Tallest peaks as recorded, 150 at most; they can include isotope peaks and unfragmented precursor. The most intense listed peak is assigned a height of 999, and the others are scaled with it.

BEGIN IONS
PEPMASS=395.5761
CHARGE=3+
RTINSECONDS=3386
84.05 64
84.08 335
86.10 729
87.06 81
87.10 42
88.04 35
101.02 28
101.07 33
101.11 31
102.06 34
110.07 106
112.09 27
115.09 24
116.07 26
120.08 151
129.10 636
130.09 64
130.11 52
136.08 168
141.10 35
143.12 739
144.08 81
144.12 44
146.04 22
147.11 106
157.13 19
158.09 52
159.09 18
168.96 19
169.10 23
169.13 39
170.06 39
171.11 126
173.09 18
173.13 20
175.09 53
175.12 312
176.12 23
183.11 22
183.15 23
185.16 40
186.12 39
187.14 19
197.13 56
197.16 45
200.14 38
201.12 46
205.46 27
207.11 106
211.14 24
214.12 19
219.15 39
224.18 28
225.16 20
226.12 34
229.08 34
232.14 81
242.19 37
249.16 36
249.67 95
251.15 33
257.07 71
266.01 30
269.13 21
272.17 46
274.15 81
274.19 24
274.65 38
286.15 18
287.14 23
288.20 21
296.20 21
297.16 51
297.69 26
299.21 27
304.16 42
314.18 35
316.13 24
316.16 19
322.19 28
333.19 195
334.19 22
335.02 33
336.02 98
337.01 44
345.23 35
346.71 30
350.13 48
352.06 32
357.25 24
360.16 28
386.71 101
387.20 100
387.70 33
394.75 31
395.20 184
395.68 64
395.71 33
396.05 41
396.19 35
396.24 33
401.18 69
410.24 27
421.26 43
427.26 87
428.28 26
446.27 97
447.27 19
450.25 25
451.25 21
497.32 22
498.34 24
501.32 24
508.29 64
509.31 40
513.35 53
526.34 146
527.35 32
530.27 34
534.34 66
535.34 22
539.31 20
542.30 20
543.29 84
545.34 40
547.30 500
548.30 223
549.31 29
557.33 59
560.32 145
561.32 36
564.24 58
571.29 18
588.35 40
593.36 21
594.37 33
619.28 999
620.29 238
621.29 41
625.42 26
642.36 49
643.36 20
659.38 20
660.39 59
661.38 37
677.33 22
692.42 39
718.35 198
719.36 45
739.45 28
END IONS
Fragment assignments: y1 +R 175.12, y2 +G 232.14, y3 +T 333.19, y4 +L 446.27, y5 +N 560.32, y6 +V 659.38, b3 +(+57.02)-AGK 314.18, b4 +I 427.26, b5 +V 526.34, b7 +VN 739.45, y3-17 316.16, y5-17 543.29, y6-17 642.36, b3-17 297.16, b4-17 410.24, b5-17 509.31, a1 101.07, a2 158.09, a5 498.34, GKI internal 299.21, Imm-K-17 84.08, Imm-L/I 86.10, Imm-N 87.06, Imm-K 101.11, Imm-R-17 112.09, Imm-L/I M+1 87.10, y1 M+1 176.12, y3 M+1 334.19, y4 M+1 447.27, y5 M+1 561.32, y6-17 M+1 643.36
Proposed sequence: (+57.02)-AGKIVVNLTGR
P(correct): 0.50
Other candidates: AGK(+57.02)IVVNLTGR (0.20); anything else (0.30)
Localization is not certain.
Observed mass: 1183.706 Da

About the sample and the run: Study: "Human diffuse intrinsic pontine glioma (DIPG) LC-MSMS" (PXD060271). Sample from Homo sapiens. Protease used: trypsin. Spectra were recorded on Q Exactive HF using HCD fragmentation.